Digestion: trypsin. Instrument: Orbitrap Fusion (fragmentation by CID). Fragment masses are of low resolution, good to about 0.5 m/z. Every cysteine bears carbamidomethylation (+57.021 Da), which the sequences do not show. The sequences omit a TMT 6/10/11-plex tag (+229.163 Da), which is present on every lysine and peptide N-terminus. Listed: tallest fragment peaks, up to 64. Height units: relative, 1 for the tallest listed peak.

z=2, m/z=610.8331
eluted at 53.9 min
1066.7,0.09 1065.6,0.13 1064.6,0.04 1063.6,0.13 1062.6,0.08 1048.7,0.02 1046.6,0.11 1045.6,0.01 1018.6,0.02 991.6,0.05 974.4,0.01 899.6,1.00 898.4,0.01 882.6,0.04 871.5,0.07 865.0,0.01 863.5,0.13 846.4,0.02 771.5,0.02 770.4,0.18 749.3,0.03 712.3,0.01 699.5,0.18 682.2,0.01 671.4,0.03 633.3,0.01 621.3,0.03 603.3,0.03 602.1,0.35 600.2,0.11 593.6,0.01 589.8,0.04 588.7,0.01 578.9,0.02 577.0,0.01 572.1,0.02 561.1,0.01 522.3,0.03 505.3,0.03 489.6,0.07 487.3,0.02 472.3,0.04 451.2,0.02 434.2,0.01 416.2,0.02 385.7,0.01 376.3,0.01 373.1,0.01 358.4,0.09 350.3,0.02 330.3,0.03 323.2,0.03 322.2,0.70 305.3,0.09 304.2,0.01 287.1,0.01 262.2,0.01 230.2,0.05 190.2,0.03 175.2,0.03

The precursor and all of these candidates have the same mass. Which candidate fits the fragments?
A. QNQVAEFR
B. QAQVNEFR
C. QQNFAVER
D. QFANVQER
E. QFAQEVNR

A
The number of matched b and y ions is 14 for A, 8 for B, 7 for C, 7 for D and 6 for E.

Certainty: near certain, 99%
Interpreted peaks:
175.2	y1
305.3	y2-17
322.2	y2
330.3	a1
358.4	b1
451.2	y3
472.3	b2
505.3	y4-17
522.3	y4
600.2	b3
602.1	prec-18^2
621.3	y5
671.4	a4
699.5	b4
749.3	y6
770.4	b5
771.5	b5 isotope
863.5	y7
871.5	a6
882.6	b6-17
899.6	b6
1046.6	b7